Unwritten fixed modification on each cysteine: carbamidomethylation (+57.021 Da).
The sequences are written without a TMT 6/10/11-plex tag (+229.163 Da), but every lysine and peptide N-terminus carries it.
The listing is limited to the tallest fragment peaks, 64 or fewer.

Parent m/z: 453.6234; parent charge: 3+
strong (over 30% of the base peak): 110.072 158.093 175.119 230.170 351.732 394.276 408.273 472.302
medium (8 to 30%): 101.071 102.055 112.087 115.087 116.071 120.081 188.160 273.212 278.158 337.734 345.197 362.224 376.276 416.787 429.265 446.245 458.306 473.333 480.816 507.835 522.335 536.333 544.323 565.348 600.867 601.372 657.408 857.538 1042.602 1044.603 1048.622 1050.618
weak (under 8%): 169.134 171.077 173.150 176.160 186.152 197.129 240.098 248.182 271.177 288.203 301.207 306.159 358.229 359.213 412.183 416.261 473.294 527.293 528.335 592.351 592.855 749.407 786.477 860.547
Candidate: DKIQQLR (confidence 98%)
PTMs: only the fixed ones | Molecular formula: C54[13C]8H109N15[15N]2O16 | Explained intensity: 48% | Bond coverage: 6 of 6 | Neutral mass: 1357.848 Da
Explained peaks: 101.071 = imm(Q) | 112.087 = imm(R-NH3) | 158.093 = y1-NH3 | 175.119 = y1 | 230.170 = tag ion | 271.177 = y2-NH3 | 288.203 = y2 | 345.197 = b1 | 351.732 = b2^2 | 408.273 = b3^2 | 416.261 = y3 | 472.302 = b4^2 | 507.835 = y6^2 | 527.293 = y4-NH3 | 536.333 = b5^2 | 544.323 = y4 | 657.408 = y5

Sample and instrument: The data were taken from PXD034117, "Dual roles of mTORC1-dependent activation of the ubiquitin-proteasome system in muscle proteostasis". Sample organism: Mus musculus. Conditions of this sample: material: skeletal muscle. Digestion protease: trypsin. Spectra from Q Exactive HF.